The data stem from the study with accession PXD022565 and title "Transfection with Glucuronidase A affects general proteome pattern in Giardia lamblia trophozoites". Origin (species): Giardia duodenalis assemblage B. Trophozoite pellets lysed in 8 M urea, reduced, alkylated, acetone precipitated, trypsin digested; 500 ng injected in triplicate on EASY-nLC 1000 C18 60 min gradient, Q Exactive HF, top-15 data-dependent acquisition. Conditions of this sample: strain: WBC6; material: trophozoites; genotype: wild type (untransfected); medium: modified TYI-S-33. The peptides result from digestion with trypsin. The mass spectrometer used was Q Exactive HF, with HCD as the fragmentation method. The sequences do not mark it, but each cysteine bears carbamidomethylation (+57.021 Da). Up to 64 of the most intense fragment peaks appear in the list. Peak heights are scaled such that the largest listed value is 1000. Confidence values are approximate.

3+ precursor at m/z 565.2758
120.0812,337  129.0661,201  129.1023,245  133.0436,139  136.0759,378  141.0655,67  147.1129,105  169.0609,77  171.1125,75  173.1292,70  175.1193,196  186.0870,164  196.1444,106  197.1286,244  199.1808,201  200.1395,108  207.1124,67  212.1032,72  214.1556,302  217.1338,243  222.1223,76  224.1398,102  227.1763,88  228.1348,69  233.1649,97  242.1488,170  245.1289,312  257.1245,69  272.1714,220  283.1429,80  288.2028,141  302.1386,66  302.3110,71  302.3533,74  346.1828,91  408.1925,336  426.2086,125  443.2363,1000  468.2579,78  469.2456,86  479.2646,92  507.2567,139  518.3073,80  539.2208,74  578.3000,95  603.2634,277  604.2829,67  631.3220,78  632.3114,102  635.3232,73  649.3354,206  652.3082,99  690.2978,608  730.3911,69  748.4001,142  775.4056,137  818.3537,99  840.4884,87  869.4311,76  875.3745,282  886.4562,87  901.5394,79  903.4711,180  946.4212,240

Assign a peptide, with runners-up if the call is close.
QLPFYVAGQSCPNGR
Certainty: confident

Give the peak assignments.
imm F at 120.0812; internal-AG at 129.0661; imm C(cam) at 133.0436; imm Y at 136.0759; internal-VA at 171.1125; y1 at 175.1193; internal-GQ at 186.0870; internal-PN at 212.1032; a2 at 214.1556; internal-PF-CO at 217.1338; y4++ at 222.1223; b2-H2O at 224.1398; internal-VAG at 228.1348; b2 at 242.1488; internal-PF at 245.1289; internal-AGQ at 257.1245; y5++ at 302.1386; y3 at 346.1828; internal-PFY at 408.1925; y4-NH3 at 426.2086; y4 at 443.2363; b4-H2O at 468.2579; b4-NH3 at 469.2456; internal-PFYV at 507.2567; internal-PFYVA at 578.3000; y5 at 603.2634; b5-H2O at 631.3220; b5-NH3 at 632.3114; b5 at 649.3354; y6 at 690.2978; b6-H2O at 730.3911; b6 at 748.4001; y7 at 818.3537; y8 at 875.3745; y9 at 946.4212